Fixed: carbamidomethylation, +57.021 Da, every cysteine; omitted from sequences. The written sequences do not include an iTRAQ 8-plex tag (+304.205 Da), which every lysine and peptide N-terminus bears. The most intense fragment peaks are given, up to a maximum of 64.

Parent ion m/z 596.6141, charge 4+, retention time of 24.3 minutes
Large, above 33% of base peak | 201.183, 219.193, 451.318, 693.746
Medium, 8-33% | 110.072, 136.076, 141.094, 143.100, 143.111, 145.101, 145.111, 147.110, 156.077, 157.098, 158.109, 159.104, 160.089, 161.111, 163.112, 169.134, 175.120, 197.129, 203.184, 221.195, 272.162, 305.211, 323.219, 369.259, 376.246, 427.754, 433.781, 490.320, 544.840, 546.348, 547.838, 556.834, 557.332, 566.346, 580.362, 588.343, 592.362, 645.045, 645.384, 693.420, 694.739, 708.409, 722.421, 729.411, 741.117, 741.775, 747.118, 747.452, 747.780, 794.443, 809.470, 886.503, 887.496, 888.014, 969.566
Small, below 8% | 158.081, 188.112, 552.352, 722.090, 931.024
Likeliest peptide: KELDKQYDK - 0.99
Precursor mass error: +3.3 ppm; Explained intensity: 22%; Bonds covered: 7 of 8; Precursor neutral mass: 2382.427 Da
Peaks accounted for: 136.08 Imm-Y, 305.21 tag ion, 369.26 b1²⁺, 433.78 b2²⁺, 451.32 y1, 490.32 b3²⁺, 547.84 b4²⁺, 552.35 b6³⁺, 566.35 y2, 592.36 prec-NH3⁴⁺, 645.05 b8³⁺, 645.38 y5²⁺, 729.41 y3

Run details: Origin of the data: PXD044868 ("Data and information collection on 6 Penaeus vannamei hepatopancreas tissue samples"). This sample is of Penaeus vannamei origin. Sample details: material: hepatopancreas; treatment: white spot syndrome virus infection; time: 12 h post infection. The digesting enzyme was trypsin. Recorded on Q Exactive HF.